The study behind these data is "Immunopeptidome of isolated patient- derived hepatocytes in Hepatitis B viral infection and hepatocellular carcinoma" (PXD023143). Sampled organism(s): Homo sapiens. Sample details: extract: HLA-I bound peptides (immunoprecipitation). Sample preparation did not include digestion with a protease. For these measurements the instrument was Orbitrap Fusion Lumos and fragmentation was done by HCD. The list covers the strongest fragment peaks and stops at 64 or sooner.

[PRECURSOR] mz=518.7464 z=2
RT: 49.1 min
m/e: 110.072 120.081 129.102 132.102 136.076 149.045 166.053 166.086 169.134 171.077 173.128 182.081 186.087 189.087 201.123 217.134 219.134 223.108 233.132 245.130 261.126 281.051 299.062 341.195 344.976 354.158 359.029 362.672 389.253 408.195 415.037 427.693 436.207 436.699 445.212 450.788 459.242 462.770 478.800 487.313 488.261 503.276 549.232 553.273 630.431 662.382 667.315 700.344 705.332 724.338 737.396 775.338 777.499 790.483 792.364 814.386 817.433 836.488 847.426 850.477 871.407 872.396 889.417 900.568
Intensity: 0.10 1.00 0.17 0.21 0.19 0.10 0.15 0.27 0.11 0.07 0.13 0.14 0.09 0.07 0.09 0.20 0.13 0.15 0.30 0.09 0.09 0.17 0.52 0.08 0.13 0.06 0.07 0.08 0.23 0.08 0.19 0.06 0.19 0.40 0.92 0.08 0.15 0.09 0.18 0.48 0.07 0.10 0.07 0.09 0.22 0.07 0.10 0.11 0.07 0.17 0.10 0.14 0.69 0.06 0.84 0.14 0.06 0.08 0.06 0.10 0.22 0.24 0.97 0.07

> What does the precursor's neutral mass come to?
1035.478 Da, i.e. (m/z − 1.00728) × 2.

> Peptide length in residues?
9 residues in total.

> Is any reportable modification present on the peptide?
No modifications to list.

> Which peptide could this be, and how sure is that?
FPSRPDNGF
Match probability: 99%

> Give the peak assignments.
ion	m/z
y1	166.086
y2	223.108
y5	549.232
y6	705.332
y7	792.364
y8	889.417
y8^2+	445.212
b2	245.130
b4	488.261
b6	700.344
b7	814.386
b8	871.407
b8^2+	436.207
y7-NH3	775.338
y8-NH3	872.396
y8-NH3^2+	436.699
b8-NH3^2+	427.693
a2	217.134
internal PSR	341.195
internal PSRPD	553.273
internal PSRPDN	667.315
imm F	120.081

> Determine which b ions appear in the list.
b2, b4, b6, b7 and b8.

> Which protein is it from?
Beta-2-glycoprotein 1 (APOH, P02749), residues 207 to 215.